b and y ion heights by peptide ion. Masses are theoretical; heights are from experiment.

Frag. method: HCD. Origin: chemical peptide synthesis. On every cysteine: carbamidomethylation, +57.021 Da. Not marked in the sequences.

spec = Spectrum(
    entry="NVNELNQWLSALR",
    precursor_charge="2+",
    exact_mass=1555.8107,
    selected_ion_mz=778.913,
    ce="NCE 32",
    moz=np.array([175.119, 214.119, 288.203, 328.162, 359.240, 446.272, 457.204, 559.356, 570.288, 745.436, 873.494, 987.537, 1100.621, 1229.664, 1343.707]),
    RelativeIntensity=np.array([4299, 5498, 2600, 1801, 2800, 5298, 2200, 4399, 700, 4900, 3301, 10000, 6099, 2700, 8701]),
    assignment=["y1", "b2", "y2", "b3", "y3", "y4", "b4", "y5", "b5", "y6", "y7", "y8", "y9", "y10", "y11"]
)

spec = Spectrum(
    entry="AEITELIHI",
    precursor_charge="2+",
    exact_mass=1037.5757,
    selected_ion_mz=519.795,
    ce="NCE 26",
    moz=np.array([132.102, 201.087, 269.161, 314.171, 363.213, 382.245, 415.219, 419.755, 454.248, 484.277, 495.329, 544.261, 624.372, 657.345, 725.419, 838.503, 967.546]),
    RelativeIntensity=np.array([100, 8999, 3501, 1300, 400, 1100, 600, 1899, 100, 100, 1400, 200, 2800, 200, 10000, 7598, 300]),
    assignment=["y1", "b2", "y2", "b3", "y6²⁺", "y3", "b4", "y7²⁺", "b8²⁺", "y8²⁺", "y4", "b5", "y5", "b6", "y6", "y7", "y8"]
)

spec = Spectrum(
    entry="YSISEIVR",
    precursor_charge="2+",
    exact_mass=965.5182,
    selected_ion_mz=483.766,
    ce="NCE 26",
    moz=np.array([175.119, 251.103, 274.187, 358.719, 387.271, 451.219, 516.314, 603.346, 716.430, 803.462]),
    RelativeIntensity=np.array([500, 3501, 300, 700, 900, 200, 1700, 10000, 7798, 5498]),
    assignment=["y1", "b2", "y2", "y6²⁺", "y3", "b4", "y4", "y5", "y6", "y7"]
)

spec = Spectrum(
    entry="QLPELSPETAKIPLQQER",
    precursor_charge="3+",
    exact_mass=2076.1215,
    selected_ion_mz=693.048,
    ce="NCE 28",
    moz=np.array([175.119, 242.150, 385.711, 560.279, 705.391, 748.907, 770.416, 805.449, 869.970, 883.500, 918.497, 1011.595, 1082.632, 1183.679, 1409.775]),
    RelativeIntensity=np.array([200, 1400, 400, 200, 1899, 2000, 3601, 1400, 800, 700, 10000, 300, 200, 200, 200]),
    assignment=["y1", "b2", "y6²⁺", "y4", "y12²⁺", "y13²⁺", "y6", "y14²⁺", "y15²⁺", "y7", "y16²⁺", "y8", "y9", "y10", "y12"]
)

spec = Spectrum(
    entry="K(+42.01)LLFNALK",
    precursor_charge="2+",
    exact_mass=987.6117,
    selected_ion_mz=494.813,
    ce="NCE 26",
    moz=np.array([147.113, 260.197, 284.197, 331.234, 397.281, 445.277, 544.349, 592.345, 658.392, 705.429, 729.429, 818.513, 842.513]),
    RelativeIntensity=np.array([1100, 500, 3999, 400, 1500, 800, 100, 3201, 200, 10000, 500, 2000, 100]),
    assignment=["y1", "y2", "b2", "y3", "b3", "y4", "b4", "y5", "b5", "y6", "b6", "y7", "b7"]
)

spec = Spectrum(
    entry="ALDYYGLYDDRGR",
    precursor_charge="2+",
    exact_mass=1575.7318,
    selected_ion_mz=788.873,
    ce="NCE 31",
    moz=np.array([175.119, 185.128, 232.140, 300.155, 388.242, 447.725, 463.219, 476.236, 503.268, 557.767, 618.295, 626.282, 639.299, 683.304, 696.813, 753.355, 781.359, 796.388, 951.464, 1074.478, 1114.528, 1189.505, 1402.627]),
    RelativeIntensity=np.array([400, 900, 800, 2800, 2700, 200, 600, 700, 1801, 700, 200, 400, 10000, 600, 1700, 500, 600, 500, 700, 100, 300, 200, 100]),
    assignment=["y1", "b2", "y2", "b3", "y3", "y7²⁺", "b4", "y8²⁺", "y4", "y9²⁺", "y5", "b5", "y10²⁺", "b6", "y11²⁺", "y12²⁺", "y6", "b7", "y8", "b9", "y9", "b10", "b12"]
)

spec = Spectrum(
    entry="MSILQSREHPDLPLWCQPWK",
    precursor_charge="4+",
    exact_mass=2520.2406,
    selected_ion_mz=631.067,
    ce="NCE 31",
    moz=np.array([147.113, 219.080, 332.164, 333.192, 359.671, 430.245, 432.212, 452.710, 469.906, 502.257, 541.774, 557.779, 573.307, 590.301, 614.321, 647.814, 704.356, 718.334, 752.882, 797.407, 809.424, 816.440, 902.464, 904.413, 945.482, 982.479, 1017.497, 1082.541, 1114.550, 1227.634, 1294.621, 1407.705]),
    RelativeIntensity=np.array([1200, 900, 500, 1300, 500, 6802, 700, 600, 600, 100, 1100, 1400, 300, 200, 300, 8599, 10000, 5298, 3000, 1100, 5098, 300, 500, 5298, 500, 300, 900, 2000, 1600, 100, 200, 200]),
    assignment=["y1", "b2", "b3", "y2", "y5²⁺", "y3", "b11³⁺", "y6²⁺", "b12³⁺", "b13³⁺", "b9²⁺", "y8²⁺", "b5", "b10²⁺", "y9²⁺", "b11²⁺", "b12²⁺", "y5", "b13²⁺", "y19³⁺", "b14²⁺", "b7", "b15²⁺", "y6", "b8", "b16²⁺", "y7", "b9", "y8", "y9", "b11", "b12"]
)

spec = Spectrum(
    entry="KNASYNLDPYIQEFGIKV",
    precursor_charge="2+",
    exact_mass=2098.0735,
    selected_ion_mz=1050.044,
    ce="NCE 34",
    moz=np.array([243.145, 246.181, 314.182, 359.265, 401.214, 416.287, 563.355, 564.278, 583.777, 640.320, 678.321, 692.398, 704.349, 768.870, 791.405, 820.456, 906.432, 933.540, 1096.604, 1166.548, 1193.656, 1279.632, 1308.683, 1421.767]),
    RelativeIntensity=np.array([1891, 9050, 1891, 811, 1756, 2432, 3783, 2027, 540, 405, 1621, 2297, 675, 540, 2027, 2972, 10000, 1081, 540, 2162, 9050, 1486, 1621, 540]),
    assignment=["b2", "y2", "b3", "y3", "b4", "y4", "y5", "b5", "b10²⁺", "b11²⁺", "b6", "y6", "b12²⁺", "b13²⁺", "b7", "y7", "b8", "y8", "y9", "b10", "y10", "b11", "y11", "y12"]
)